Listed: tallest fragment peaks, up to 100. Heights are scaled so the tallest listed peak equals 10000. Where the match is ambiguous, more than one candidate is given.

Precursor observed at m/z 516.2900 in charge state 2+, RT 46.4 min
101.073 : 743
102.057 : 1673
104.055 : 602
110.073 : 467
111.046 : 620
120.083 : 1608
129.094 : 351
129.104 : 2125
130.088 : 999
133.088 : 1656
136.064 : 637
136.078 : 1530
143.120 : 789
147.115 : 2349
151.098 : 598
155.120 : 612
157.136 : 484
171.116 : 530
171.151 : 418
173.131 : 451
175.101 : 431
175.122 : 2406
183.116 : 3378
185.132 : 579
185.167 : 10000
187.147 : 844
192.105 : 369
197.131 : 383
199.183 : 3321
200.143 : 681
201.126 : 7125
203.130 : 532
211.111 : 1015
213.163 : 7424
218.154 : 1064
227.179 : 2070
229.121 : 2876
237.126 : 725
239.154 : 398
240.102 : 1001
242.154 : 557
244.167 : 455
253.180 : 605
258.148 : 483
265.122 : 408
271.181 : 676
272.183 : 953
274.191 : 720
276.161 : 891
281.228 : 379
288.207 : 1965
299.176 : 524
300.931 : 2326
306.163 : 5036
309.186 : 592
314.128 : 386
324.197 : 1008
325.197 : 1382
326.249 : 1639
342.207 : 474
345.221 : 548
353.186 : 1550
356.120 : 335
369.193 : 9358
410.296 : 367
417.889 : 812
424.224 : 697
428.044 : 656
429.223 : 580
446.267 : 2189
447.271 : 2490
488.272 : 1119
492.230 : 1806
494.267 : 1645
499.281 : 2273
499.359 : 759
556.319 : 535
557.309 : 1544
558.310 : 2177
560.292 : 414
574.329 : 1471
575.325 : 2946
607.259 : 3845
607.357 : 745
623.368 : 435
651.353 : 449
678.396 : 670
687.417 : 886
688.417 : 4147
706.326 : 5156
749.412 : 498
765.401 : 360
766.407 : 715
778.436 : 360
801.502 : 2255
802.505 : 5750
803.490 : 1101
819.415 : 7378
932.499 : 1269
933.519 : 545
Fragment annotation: 104.055 = immonium M | 175.122 = y1 | 185.167 = a2 | 213.163 = b2 | 306.163 = y2 | 326.249 = b3 | 492.230 = y4 | 607.259 = y5 | 706.326 = y6 | 819.415 = y7 | 932.499 = y8
Top candidate: VLLVDADMR, near certain, 99%
PTMs: none
Chemical formula: C44H78N12O14S
Calculated monoisotopic mass: 1030.5481 Da
Mass error: +16.8 ppm
Explained intensity: 29%
Backbone bonds with an ion: 7 of 8
Neutral mass: 1030.565 Da

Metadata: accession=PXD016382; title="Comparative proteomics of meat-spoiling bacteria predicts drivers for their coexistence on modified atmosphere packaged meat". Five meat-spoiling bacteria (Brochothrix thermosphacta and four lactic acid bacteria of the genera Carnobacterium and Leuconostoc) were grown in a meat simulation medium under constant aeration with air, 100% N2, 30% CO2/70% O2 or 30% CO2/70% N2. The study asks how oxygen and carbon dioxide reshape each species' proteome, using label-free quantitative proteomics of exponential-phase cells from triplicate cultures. The sample: material: bacterial cells; medium: meat simulation medium; time: exponential growth phase. The sample was digested using trypsin. Tandem mass spectra were obtained on Q Exactive HF-X by means of HCD fragmentation.